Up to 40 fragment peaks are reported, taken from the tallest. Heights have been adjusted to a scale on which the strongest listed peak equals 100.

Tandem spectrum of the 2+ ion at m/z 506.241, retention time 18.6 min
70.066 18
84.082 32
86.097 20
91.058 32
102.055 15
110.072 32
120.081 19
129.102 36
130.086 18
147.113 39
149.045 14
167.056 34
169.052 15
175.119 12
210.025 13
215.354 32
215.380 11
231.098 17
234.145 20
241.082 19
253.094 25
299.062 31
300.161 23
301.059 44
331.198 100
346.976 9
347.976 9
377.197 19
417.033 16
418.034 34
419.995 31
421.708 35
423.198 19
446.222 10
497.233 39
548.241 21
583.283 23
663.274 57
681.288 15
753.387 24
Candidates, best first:
1. EEGLHDPSK (prob. 0.99)
Formula: C42H66N12O17 | Calculated monoisotopic mass: 1010.4669 Da | Bonds covered: 6 of 8 | Source protein: DNA mismatch repair protein MSH2 (MSH2, P25847) | Species: Saccharomyces cerevisiae | Residues whose order the peaks leave open: G3-L4
Explained peaks: [(70.066, "imm P"), (84.082, "imm K-NH3"), (86.097, "imm L/I"), (102.055, "a1+"), (110.072, "imm H"), (129.102, "y1-H2O+"), (130.086, "y1-NH3+"), (147.113, "y1+"), (231.098, "a2+"), (234.145, "y2+"), (241.082, "b2-H2O+"), (253.094, "HD internal"), (331.198, "y3+"), (377.197, "y7++"), (423.198, "GLHD internal"), (446.222, "y4+"), (497.233, "prec-H2O++"), (548.241, "b5-H2O+"), (583.283, "y5+"), (663.274, "b6-H2O+"), (681.288, "b6+"), (753.387, "y7+")]

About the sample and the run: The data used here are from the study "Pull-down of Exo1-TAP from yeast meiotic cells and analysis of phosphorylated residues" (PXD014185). The sample under study is from Saccharomyces cerevisiae. Experimental condition: strain: VBD2070; material: meiotic cells; genotype: ndt80 deletion, Exo1-TAP, inducible CDC5; treatment: CDC5 induction; time: 8 h 15 min in meiosis (1 h 15 min after CDC5 induction); medium: sporulation medium; extract: Exo1-TAP pull-down, excised gel band. The digest was prepared with trypsin. Mass spectrometer Q Exactive HF-X, fragmentation HCD.